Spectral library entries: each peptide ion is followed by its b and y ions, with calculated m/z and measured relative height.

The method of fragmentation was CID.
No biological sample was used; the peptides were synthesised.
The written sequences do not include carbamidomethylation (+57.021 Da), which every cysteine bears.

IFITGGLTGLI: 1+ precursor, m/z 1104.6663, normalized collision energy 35
(516.339, 20) = y5
(589.334, 40) = b6
(630.382, 30) = y7
(702.419, 60) = b7
(731.430, 70) = y8
(803.466, 90) = b8
(844.514, 70) = y9
(860.488, 619) = b9
(973.572, 999) = b10
(991.582, 160) = y10

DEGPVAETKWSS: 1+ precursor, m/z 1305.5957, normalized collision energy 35
(498.219, 133) = b5
(507.256, 333) = y4
(569.257, 200) = b6
(608.304, 666) = y5
(698.299, 400) = b7
(737.346, 266) = y6
(799.347, 599) = b8
(808.384, 400) = y7
(927.442, 466) = b9
(1004.505, 200) = y9
(1061.526, 533) = y10
(1113.521, 999) = b10
(1190.569, 266) = y11
(1200.553, 266) = b11

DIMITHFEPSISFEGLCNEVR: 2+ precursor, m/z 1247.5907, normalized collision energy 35
(517.273, 10) = y4
(574.291, 30) = b5
(677.304, 40) = y5
(711.349, 80) = b6
(759.869, 20) = b13^2
(790.388, 20) = y6
(847.409, 190) = y7
(858.418, 210) = b7
(960.949, 100) = y16^2
(976.452, 70) = y8
(987.460, 430) = b8
(989.458, 50) = b17^2
(1011.473, 160) = y17^2
(1068.015, 70) = y18^2
(1084.513, 10) = b9
(1123.520, 70) = y9
(1133.535, 90) = y19^2
(1171.545, 20) = b10
(1190.077, 200) = y20^2
(1210.552, 240) = y10
(1284.629, 40) = b11
(1323.636, 40) = y11
(1371.661, 10) = b12
(1410.668, 40) = y12
(1507.721, 999) = y13
(1518.730, 10) = b13
(1636.764, 330) = y14
(1647.772, 70) = b14
(1783.832, 240) = y15
(1817.878, 20) = b16
(1920.891, 70) = y16

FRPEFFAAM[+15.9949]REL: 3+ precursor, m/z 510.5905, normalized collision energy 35
(201.118, 90) = b3^2
(261.145, 20) = y2
(282.644, 40) = y4^2
(318.163, 260) = y5^2
(339.174, 60) = b5^2
(353.681, 340) = y6^2
(401.230, 70) = b3
(412.708, 769) = b6^2
(417.246, 130) = y3
(427.215, 290) = y7^2
(448.227, 939) = b7^2
(483.745, 639) = b8^2
(500.750, 60) = y8^2
(530.272, 40) = b4
(557.263, 240) = b9^2
(564.281, 470) = y4
(565.271, 120) = y9^2
(613.797, 50) = y10^2
(635.318, 679) = y5
(677.341, 150) = b5
(691.848, 20) = y11^2
(699.835, 999) = b11^2
(706.355, 360) = y6
(824.409, 210) = b6
(853.424, 20) = y7
(895.446, 100) = b7

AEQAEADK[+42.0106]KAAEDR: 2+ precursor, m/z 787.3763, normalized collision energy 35
(290.146, 250) = y2
(329.146, 120) = b3
(400.183, 120) = b4
(419.188, 110) = y3
(430.235, 70) = y7^2
(487.749, 10) = y8^2
(490.226, 330) = y4
(523.267, 50) = y9^2
(529.225, 120) = b5
(561.263, 609) = y5
(587.789, 70) = y10^2
(600.262, 90) = b6
(623.307, 230) = y11^2
(687.336, 390) = y12^2
(689.358, 390) = y6
(715.289, 200) = b7
(751.858, 90) = y13^2
(859.463, 999) = y7
(885.395, 180) = b8
(974.490, 490) = y8
(1013.490, 70) = b9
(1045.527, 829) = y9
(1084.527, 250) = b10
(1155.564, 130) = b11
(1174.570, 390) = y10
(1245.607, 280) = y11
(1284.607, 220) = b12
(1373.666, 30) = y12
(1399.634, 270) = b13

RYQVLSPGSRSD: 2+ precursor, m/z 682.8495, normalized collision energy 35
(320.172, 20) = b2
(374.211, 40) = b6^2
(377.178, 20) = y3
(409.704, 10) = y8^2
(422.737, 30) = b7^2
(448.230, 70) = b3
(464.210, 130) = y4
(521.231, 10) = y5
(523.267, 40) = y10^2
(547.299, 110) = b4
(572.815, 999) = b10^2
(604.799, 210) = y11^2
(616.331, 679) = b11^2
(618.284, 230) = y6
(660.383, 559) = b5
(705.316, 130) = y7
(747.415, 609) = b6
(818.400, 80) = y8
(901.489, 140) = b8
(917.469, 140) = y9
(988.521, 90) = b9
(1045.527, 100) = y10
(1208.591, 350) = y11

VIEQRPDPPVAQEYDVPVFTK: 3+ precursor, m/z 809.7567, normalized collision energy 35
(248.160, 20) = y2
(342.202, 30) = b3
(362.211, 10) = b6^2
(395.229, 110) = y3
(403.226, 10) = y7^2
(468.251, 20) = b8^2
(470.261, 30) = b4
(484.758, 20) = y8^2
(494.297, 20) = y4
(516.777, 90) = b9^2
(549.279, 10) = y9^2
(566.311, 190) = b10^2
(591.350, 879) = y5
(601.830, 160) = b11^2
(613.309, 140) = y10^2
(626.362, 270) = b5
(648.827, 150) = y11^2
(665.859, 440) = b12^2
(690.419, 350) = y6
(723.415, 20) = b6
(730.381, 709) = b13^2
(746.888, 10) = y13^2
(795.414, 929) = y14^2
(838.442, 599) = b7
(852.928, 10) = y15^2
(869.426, 430) = b15^2
(901.454, 290) = y16^2
(918.960, 999) = b16^2
(935.495, 50) = b8
(967.486, 40) = b17^2
(968.509, 959) = y8
(979.505, 120) = y17^2
(1017.021, 200) = b18^2
(1032.547, 40) = b9
(1043.534, 40) = y18^2
(1090.555, 270) = b19^2
(1097.551, 490) = y9
(1108.055, 579) = y19^2
(1131.616, 370) = b10
(1141.079, 90) = b20^2
(1164.597, 20) = y20^2
(1202.653, 200) = b11
(1225.610, 160) = y10
(1296.647, 110) = y11
(1330.711, 20) = b12
(1395.715, 20) = y12
(1459.754, 20) = b13
(1589.821, 20) = y14

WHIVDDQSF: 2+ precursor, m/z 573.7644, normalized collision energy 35
(166.086, 120) = y1
(253.118, 390) = y2
(324.146, 80) = b2
(381.177, 90) = y3
(383.680, 20) = b6^2
(437.230, 90) = b3
(447.709, 70) = b7^2
(480.725, 20) = y8^2
(491.225, 999) = b8^2
(496.204, 90) = y4
(536.298, 300) = b4
(611.231, 110) = y5
(651.325, 160) = b5
(710.299, 60) = y6
(766.352, 170) = b6
(823.383, 50) = y7
(894.410, 639) = b7
(981.442, 609) = b8

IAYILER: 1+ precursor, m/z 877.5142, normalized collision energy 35
(304.162, 90) = y2
(348.192, 999) = b3
(417.246, 180) = y3
(461.276, 699) = b4
(530.330, 130) = y4
(574.360, 180) = b5
(693.393, 230) = y5
(703.403, 150) = b6
(764.430, 190) = y6

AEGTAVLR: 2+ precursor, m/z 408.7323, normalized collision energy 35
(175.119, 50) = y1
(201.087, 300) = b2
(258.108, 30) = b3
(288.203, 60) = y2
(359.156, 80) = b4
(373.214, 30) = y7^2
(387.271, 999) = y3
(430.193, 40) = b5
(458.309, 160) = y4
(529.262, 30) = b6
(559.356, 50) = y5
(616.378, 749) = y6
(642.346, 20) = b7

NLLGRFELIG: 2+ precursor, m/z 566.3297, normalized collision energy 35
(189.123, 50) = y2
(228.134, 40) = b2
(302.207, 20) = y3
(341.218, 50) = b3
(396.224, 30) = y7^2
(398.240, 20) = b4
(415.730, 30) = b7^2
(431.250, 40) = y4
(452.766, 380) = y8^2
(472.272, 280) = b8^2
(509.308, 190) = y9^2
(528.814, 999) = b9^2
(554.341, 90) = b5
(578.318, 10) = y5
(791.441, 140) = y7
(830.452, 60) = b7
(904.525, 100) = y8
(943.536, 300) = b8
(1017.609, 10) = y9